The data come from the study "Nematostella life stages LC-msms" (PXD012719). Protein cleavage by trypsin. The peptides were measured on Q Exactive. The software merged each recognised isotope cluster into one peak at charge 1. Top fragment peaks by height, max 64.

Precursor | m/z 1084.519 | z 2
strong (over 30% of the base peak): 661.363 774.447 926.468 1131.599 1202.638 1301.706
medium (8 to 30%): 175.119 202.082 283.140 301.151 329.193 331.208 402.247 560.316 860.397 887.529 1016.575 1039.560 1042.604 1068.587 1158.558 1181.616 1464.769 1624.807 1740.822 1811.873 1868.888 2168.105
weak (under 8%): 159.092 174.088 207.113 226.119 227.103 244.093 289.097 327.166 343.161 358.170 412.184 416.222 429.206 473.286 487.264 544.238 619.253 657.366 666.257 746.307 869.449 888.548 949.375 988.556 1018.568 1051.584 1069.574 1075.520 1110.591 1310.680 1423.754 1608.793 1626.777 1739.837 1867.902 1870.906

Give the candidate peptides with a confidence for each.
NSVGADC[+57.0215]YVADEIITSAAGVR, probability 0.99

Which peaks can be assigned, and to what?
- y12, 1202.638
- y13, 1301.706
- y11, 1131.599
- y7, 661.363
- y8, 774.447
- y14, 1464.769
- y10, 1016.575
- y15, 1624.807
- y6, 560.316
- b2, 202.082
- b3-18, 283.140
- y1, 175.119
- b3, 301.151
- y9, 887.529
- y4, 402.247
- y3, 331.208
- y16, 1739.837
- y18, 1867.902
- y5, 473.286
- int. VGAD, 343.161
- prec-18^2, 1075.520
- b5-17, 412.184
- b9-17, 949.375
- b4, 358.170
- int. GAD, 244.093
- b6, 544.238
- a2, 174.088
- b5, 429.206

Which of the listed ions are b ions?
b2, b3, b4, b5 and b6.

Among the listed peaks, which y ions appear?
y1, y3, y4, y5, y6, y7, y8, y9, y10, y11, y12, y13, y14, y15, y16 and y18.

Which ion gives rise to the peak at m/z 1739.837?
The ion y16 accounts for m/z 1739.837: the last 16 residues (DCYVADEIITSAAGVR), charge 1+.

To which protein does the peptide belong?
Cytosol aminopeptidase domain-containing protein (NEMVEDRAFT_v1g189660, A7SGM8), residues 321 to 341.